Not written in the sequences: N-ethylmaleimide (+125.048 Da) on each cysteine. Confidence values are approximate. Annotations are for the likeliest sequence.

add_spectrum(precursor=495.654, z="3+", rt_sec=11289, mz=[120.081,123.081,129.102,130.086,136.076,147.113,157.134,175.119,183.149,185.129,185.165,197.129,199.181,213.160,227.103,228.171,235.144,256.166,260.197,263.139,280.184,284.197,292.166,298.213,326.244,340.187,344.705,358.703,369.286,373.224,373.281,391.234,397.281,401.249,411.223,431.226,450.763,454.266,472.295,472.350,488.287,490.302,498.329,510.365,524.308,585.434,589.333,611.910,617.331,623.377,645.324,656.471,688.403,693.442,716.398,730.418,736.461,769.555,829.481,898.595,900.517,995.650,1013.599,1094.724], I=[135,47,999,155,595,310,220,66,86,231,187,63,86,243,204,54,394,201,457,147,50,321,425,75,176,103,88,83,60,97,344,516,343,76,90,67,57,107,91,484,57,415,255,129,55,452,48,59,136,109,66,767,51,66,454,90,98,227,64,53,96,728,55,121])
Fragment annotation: 147.113 -> y1 +K, 260.197 -> y2 +I, 373.281 -> y3 +I, 472.350 -> y4 +V, 585.434 -> y5 +L, 656.471 -> y6 +A, 769.555 -> y7 +I, 898.595 -> y8 +E, 995.650 -> y9 +P, 498.329 -> y9^2, 1094.724 -> y10 +V, 611.910 -> y11^2 +K, 693.442 -> y12^2 +Y, 263.139 -> b2 +VY, 391.234 -> b3 +K, 490.302 -> b4 +V, 716.398 -> b6 +PE, 358.703 -> b6^2, 829.481 -> b7 +I, 900.517 -> b8 +A, 450.763 -> b8^2, 1013.599 -> b9 +L, 129.102 -> y1-H2O, 130.086 -> y1-NH3, 373.224 -> b3-H2O, 472.295 -> b4-H2O, 235.144 -> a2, 688.403 -> a6, 157.134 -> int(IA-CO), 185.129 -> int(IA), 185.165 -> int(LV-CO), 197.129 -> int(VP), 213.160 -> int(LV), 227.103 -> int(PE), 228.171 -> int(KV), 284.197 -> int(ALV), 292.166 -> int(YK), 298.213 -> int(IAL), 326.244 -> int(LVI), 340.187 -> int(PEI), 397.281 -> int(IALV), 411.223 -> int(PEIA), 454.266 -> int(KVPE), 488.287 -> int(YKVP), 524.308 -> int(PEIAL), 623.377 -> int(PEIALV), 136.076 -> imm Y
Possible sequences:
1. VYKVPEIALVIIK (prob. 99%)
Modified residues: none
Formula: C73H125N15O17
Matched intensity: 88%
Bond coverage: 12 of 12
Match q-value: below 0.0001
Source protein: 5'-3' exoribonuclease 1 (pcm, Q9XZU2)
Neutral mass: 1483.940 Da
Stretches of unproven order: none

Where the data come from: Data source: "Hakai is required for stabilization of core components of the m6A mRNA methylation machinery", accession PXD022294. The analysed material came from Drosophila melanogaster. Experimental condition: strain: S2R+; material: cells; genotype: control knockdown (lacZ dsRNA). The sample was digested using trypsin. Precursors were fragmented using HCD; instrument: Q Exactive Plus.